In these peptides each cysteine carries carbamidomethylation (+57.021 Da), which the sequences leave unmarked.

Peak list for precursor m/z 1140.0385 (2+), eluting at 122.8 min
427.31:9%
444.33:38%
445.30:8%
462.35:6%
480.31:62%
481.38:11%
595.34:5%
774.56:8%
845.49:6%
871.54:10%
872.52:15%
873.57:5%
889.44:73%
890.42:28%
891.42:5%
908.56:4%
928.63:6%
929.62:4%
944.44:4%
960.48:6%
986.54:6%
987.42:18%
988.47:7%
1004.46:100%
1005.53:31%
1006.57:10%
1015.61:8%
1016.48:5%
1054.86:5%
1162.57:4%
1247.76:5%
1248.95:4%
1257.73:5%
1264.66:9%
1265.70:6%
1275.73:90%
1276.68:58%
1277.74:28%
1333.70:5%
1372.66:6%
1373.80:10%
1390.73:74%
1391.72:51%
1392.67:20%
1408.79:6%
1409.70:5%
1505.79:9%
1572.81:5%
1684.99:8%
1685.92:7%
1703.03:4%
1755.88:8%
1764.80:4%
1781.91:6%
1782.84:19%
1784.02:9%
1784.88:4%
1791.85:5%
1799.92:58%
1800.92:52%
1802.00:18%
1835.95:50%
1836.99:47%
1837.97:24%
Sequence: RTADTTQDDLFSGYLDSFAR
Probability correct: 0.99
Alternatives: none found
PTMs: none
Mass error: +5.4 ppm
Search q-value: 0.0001
Protein match: Tail-specific protease (B9G79_13740, A0A1Z3NAS6)
Species: Bdellovibrio bacteriovorus
Precursor neutral mass: 2278.062 Da
Order taken from the database: R1-D4, T5-Q7, Y14-L15, S17-R20
Peak identities: b4-17 427.31, b4 444.33, b4 13C 445.30, y4-18 462.35, y4 480.31, y4 13C 481.38, y5 595.34, b7 774.56, y7 871.54, b8-17 872.52, b8-17 13C 873.57, b8 889.44, b8 13C 890.42, y8 928.63, y8 13C 929.62, b9-18 986.54, b9-17 987.42, b9-17 13C 988.47, b9 1004.46, b9 13C 1005.53, y9 1015.61, y9 13C 1016.48, y10 1162.57, b11-17 1247.76, b11-17 13C 1248.95, y11-18 1257.73, b11 1264.66, b11 13C 1265.70, y11 1275.73, y11 13C 1276.68, b12-18 1333.70, y12-18 1372.66, y12-17 1373.80, y12 1390.73, y12 13C 1391.72, b13 1408.79, b13 13C 1409.70, y13 1505.79, b15 1684.99, b15 13C 1685.92, b16-18 1781.91, b16-17 1782.84, b16-17 13C 1784.02, b16 1799.92, b16 13C 1800.92, y16 1835.95, y16 13C 1836.99

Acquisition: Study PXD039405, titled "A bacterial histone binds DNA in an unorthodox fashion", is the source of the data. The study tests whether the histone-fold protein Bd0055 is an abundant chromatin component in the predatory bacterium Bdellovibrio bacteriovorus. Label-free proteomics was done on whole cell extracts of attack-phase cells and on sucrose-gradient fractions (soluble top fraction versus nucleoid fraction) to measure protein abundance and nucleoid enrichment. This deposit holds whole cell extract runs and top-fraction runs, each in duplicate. Recorded for this sample: organism: Bdellovibrio bacteriovorus; material: cells; extract: sucrose gradient top fraction (soluble cytosolic proteins); method: LTQ Orbitrap Velos, CID, 120 min stepped gradient. Digest: trypsin. Fragmentation mode: CID. Fragment m/z values are accurate only to about 0.5.